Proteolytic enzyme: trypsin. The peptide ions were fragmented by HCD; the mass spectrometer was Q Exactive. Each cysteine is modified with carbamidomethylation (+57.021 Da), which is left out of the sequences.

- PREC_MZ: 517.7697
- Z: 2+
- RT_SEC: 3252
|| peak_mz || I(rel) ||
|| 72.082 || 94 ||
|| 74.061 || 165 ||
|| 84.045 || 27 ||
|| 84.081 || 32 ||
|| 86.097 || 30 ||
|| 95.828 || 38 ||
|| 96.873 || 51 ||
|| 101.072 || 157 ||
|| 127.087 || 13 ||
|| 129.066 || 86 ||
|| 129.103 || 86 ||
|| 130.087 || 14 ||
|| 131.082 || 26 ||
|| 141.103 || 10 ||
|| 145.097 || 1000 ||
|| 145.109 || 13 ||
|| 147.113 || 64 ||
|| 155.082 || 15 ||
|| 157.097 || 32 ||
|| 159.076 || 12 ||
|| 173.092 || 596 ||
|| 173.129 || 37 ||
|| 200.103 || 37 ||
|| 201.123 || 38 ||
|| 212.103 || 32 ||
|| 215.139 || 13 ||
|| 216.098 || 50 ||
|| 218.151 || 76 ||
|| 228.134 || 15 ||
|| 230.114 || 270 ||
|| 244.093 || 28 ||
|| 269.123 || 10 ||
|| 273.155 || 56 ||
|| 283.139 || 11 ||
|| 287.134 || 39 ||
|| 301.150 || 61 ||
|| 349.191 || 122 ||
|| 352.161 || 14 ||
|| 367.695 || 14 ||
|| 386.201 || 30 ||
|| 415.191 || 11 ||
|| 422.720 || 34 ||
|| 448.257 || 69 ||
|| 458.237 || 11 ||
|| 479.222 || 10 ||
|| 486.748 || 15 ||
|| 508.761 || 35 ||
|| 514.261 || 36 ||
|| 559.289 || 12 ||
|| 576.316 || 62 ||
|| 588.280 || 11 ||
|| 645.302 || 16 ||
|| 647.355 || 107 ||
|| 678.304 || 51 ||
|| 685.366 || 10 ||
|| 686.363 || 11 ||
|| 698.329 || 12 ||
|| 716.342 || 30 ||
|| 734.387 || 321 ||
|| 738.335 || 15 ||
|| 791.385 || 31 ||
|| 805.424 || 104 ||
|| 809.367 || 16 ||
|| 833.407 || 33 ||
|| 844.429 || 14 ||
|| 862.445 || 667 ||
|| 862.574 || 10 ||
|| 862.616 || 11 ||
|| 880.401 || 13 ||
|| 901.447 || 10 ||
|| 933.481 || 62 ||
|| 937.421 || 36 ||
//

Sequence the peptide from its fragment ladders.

Precursor m/z = 517.7697, charge = 2+, neutral mass = 1033.525 Da.

The y ladder begins at 19.018 (water plus a proton) and is read from the C-terminus:
y1 147.113: +128.095 = K
y2 218.151: +71.038 = A
y3 349.191: +131.040 = M
y4 448.257: +99.066 = V
y5 576.316: +128.059 = Q
y6 647.355: +71.039 = A
y7 734.387: +87.032 = S
y8 805.424: +71.037 = A
y9 862.445: +57.021 = G
y10 933.481: +71.036 = A
Delta (MH+ - last y): 101.05 = T

We read the b series from the N-terminus, starting from a proton (1.007):
b2 173.092: +172.085 = perhaps A + T (order unknown)
b3 230.114: +57.022 = G
b4 301.150: +71.036 = A

TAGASAQVMAK is the matched peptide, and its calculated mass is 1033.523 Da.

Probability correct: 99%
Matched peaks: a(2) (145.097); y(9) (862.445); b(2) (173.092); y(7) (734.387); b(3) (230.114); a(1) (74.061); immonium Q (101.072); y(3) (349.191); y(6) (647.355); y(8) (805.424); immonium V (72.082); int AG (129.066); y(1)-H2O (129.103); y(2) (218.151); y(4) (448.257); y(1) (147.113); y(5) (576.316); y(10) (933.481); b(4) (301.150); a(4) (273.155); int GAS (216.098); int SAQ (287.134); y(2)-NH3 (201.123); int AQ (200.103); p-H2O²⁺ (508.761); y(9)-H2O²⁺ (422.720); immonium K-NH3 (84.081); b(3)-H2O (212.103); int SAQV (386.201); immonium Q-NH3 (84.045); int AS-CO (131.082); b(2)-H2O (155.082); int QV (228.134); y(9)-H2O (844.429); y(7)²⁺ (367.695); y(1)-NH3 (130.087); int AS (159.076); y(5)-NH3 (559.289); y(10)-H2O²⁺ (458.237); b(4)-H2O (283.139); int SAQ-H2O (269.123)